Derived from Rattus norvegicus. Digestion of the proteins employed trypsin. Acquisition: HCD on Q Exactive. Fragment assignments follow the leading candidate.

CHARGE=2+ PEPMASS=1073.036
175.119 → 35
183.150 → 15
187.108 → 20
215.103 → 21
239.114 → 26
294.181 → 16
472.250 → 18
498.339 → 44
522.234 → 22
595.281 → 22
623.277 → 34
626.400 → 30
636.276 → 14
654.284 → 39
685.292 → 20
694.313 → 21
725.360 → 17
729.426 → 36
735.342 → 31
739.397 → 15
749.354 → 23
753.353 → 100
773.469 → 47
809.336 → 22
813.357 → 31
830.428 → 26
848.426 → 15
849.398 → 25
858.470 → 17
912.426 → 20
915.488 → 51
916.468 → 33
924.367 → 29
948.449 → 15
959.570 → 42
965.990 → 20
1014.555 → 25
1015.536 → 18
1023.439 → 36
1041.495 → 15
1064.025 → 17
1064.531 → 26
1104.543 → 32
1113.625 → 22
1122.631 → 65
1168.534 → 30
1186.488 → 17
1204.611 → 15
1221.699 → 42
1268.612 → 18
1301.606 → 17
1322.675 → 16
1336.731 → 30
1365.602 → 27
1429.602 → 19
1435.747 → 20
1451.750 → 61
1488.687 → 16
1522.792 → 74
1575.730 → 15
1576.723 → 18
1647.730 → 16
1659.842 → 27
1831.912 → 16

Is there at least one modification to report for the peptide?
Nope.

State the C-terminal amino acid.
Arginine, i.e. R.

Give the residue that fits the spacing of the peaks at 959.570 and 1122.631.
gap=163.061; residue=tyrosine (Y); residue mass=163.063

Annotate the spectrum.
y1 +R at 175.119, y4 +PIL at 498.339, y6 +GA at 626.400, y7 +F at 773.469, y9 +SV at 959.570, y10 +Y at 1122.631, y11 +V at 1221.699, y12 +D at 1336.731, y13 +D at 1451.750, y14 +A at 1522.792, y15 +H at 1659.842, y15++ at 830.428, y17 +GD at 1831.912, y17++ at 916.468, y18++ +V at 965.990, y19++ +V at 1015.536, b2 +DV at 215.103, b6 at 623.277, b7 +A at 694.313, b8 +D at 809.336, b9 +D at 924.367, b10 +V at 1023.439, b11 +Y at 1186.488, b16 at 1647.730, a2 at 187.108, a6 at 595.281, p-H2O++ at 1064.025, p-NH3++ at 1064.531

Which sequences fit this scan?
DVVGDHADDVYSVFGAPILR
Reliability: firm
Could also be: none
Another precursor seems to contribute: THTQDAVPLTLGQEFSGYVQQVQYAM(+15.99)ER [z=3] - b2 at 239.114, y4 at 522.234, b6 at 654.284, b7 at 753.353, y6 at 813.357, y7 at 912.426